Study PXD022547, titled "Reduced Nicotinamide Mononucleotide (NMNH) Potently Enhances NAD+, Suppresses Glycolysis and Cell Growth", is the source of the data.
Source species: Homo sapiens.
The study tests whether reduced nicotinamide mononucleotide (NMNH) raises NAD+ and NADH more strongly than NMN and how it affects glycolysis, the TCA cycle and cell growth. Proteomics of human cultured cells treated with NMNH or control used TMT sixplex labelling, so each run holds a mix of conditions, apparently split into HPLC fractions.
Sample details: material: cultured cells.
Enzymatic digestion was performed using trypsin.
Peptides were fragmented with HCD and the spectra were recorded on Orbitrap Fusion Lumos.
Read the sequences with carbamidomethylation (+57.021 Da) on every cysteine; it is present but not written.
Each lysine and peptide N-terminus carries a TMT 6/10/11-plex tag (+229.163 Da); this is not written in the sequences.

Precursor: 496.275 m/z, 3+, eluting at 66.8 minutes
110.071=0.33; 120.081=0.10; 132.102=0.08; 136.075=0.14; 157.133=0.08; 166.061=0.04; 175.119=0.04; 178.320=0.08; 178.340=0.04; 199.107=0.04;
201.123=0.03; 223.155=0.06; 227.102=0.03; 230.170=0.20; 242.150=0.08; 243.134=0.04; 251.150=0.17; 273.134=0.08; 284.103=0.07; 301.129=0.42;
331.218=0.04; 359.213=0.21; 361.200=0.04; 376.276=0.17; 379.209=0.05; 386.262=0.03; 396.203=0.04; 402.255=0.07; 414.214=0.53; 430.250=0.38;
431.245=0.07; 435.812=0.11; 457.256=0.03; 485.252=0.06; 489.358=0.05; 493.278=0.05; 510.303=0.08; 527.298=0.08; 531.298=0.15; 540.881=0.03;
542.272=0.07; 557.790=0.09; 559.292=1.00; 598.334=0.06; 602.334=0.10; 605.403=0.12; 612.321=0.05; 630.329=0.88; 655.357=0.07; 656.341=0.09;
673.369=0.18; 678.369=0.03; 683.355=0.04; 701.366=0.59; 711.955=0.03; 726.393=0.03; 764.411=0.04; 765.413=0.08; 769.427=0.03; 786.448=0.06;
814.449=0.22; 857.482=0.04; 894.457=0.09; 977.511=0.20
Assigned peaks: y1 (132.102); y4 (510.303); y5 (673.369); y6 (786.448); y7 (857.482); b1 (359.213); b2 (430.250); b3 (559.292); b4 (630.329); b5 (701.366); b6 (814.449); b7 (977.511); b8++ (557.790); y2-H2O (242.150); y2-NH3 (243.134); y4-NH3 (493.278); y5-NH3 (656.341); y6-NH3 (769.427); b4-H2O (612.321); b5-H2O (683.355); a1 (331.218); a2 (402.255); a3 (531.298); a4 (602.334); HL-CO internal (223.155); HL internal (251.150); YH-CO internal (273.134); YH internal (301.129); HLQ internal (379.209); IYH internal (414.214); AIYH internal (485.252); IYHL internal (527.298); YHLQ internal (542.272); imm. H (110.071); imm. Y (136.075); tag ion (230.170)
Candidate peptides:
1. EAEAAIYHLQL: near certain
Modifications: only the fixed ones | Elemental formula: C65[13C]4H108N15[15N]O20 | Cleavages seen: 9 of 10 | Protein match: Pyruvate kinase PKM (PKM, P14618) | Residues: 384-394 | Peptide ends: one end was not made by the enzyme | Order not fixed by the main ion series: L9-Q10